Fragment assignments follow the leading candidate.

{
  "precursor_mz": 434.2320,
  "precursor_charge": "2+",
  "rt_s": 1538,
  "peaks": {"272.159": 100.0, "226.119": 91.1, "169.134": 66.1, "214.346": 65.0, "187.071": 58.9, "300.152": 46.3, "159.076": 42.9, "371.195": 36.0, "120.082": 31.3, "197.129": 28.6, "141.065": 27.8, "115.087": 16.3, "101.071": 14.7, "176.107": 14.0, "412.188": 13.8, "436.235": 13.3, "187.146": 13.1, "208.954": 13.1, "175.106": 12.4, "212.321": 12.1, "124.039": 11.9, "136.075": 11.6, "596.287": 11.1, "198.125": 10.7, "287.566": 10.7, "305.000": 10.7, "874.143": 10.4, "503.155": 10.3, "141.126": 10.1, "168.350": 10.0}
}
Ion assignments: Imm-Q = 101.071, a2 = 159.076, y2 = 175.106, b2 = 187.071, y3 = 272.159, b3 = 300.152, b4 = 371.195
Peptide call: GELAPQPVG (secure, 99%)
Chemical formula: C38H62N10O13
Precursor error: -0.4 ppm
Explained intensity: 38%
Source protein: Cytochrome c oxidase subunit 2 (ctaC, P9WP69)
Residues: 355-363
Species: Mycobacterium tuberculosis
Precursor neutral mass: 866.449 Da
Order taken from the database: G1-E2, P5-Q6, V8-G9

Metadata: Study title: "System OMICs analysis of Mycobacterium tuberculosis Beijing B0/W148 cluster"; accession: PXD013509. Organism(s): Mycobacterium tuberculosis. Proteogenomic and multi-omics characterisation of Mycobacterium tuberculosis strain RUS_B0, a representative of the Beijing B0/W148 cluster, compared with reference strain H37Rv. Label-free proteomics of cultured cells was combined with genome and RNA-seq data to find expression differences, correct gene start sites and identify new genes; the H37Rv proteome came from a separate dataset. Sample conditions: material: cells; medium: Middlebrook 7H9 with OADC; extract: whole-cell lysate, in-gel trypsin digest. The digest was prepared with trypsin. Spectra were acquired on Q Exactive.